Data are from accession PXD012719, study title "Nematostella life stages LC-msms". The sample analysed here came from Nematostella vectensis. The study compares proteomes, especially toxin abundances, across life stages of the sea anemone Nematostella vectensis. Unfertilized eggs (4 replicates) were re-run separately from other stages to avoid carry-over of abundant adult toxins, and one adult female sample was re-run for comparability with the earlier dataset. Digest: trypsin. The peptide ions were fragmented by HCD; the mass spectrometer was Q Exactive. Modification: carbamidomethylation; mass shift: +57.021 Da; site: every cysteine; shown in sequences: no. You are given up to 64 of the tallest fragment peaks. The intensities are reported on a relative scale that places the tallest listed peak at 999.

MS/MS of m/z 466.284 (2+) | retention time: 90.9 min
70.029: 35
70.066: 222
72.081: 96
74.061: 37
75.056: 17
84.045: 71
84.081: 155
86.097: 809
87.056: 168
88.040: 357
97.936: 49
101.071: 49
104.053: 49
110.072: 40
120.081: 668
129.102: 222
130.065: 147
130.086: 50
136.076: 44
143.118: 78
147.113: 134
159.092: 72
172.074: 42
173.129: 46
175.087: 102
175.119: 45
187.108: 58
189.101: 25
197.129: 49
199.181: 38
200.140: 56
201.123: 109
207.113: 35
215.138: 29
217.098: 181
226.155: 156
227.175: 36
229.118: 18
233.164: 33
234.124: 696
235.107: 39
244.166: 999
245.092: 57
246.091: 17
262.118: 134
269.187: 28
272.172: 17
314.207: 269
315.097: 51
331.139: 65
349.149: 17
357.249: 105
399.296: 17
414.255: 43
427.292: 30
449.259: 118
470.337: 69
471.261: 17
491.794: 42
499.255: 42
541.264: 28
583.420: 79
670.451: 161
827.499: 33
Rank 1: NFSLLIPK [0.99]
Mods: none
Molecular formula: C45H74N10O11
Matched intensity: 74%
Cleavages seen: 6 of 7
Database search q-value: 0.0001
From protein: Nicotinate-nucleotide pyrophosphorylase [carboxylating] (qprt, A7SG73)
Location: 9-16
Protein's organism: Nematostella vectensis
Measured neutral mass: 930.553 Da
Fragment ions: 70.066 imm P | 84.081 imm K-NH3 | 86.097 imm L/I | 87.056 a1 | 120.081 imm F | 129.102 y1-H2O | 130.086 y1-NH3 | 147.113 y1 | 173.129 int SL-CO | 199.181 int LL-CO | 201.123 int SL | 207.113 int FS-CO | 217.098 int FS-H2O | 226.155 y2-H2O | 227.175 int LL | 234.124 a2 | 235.107 int FS | 244.166 y2 | 245.092 b2-NH3 | 262.118 b2 | 314.207 int SLL | 331.139 b3-H2O | 349.149 b3 | 357.249 y3 | 427.292 int SLLI | 470.337 y4 | 583.420 y5 | 670.451 y6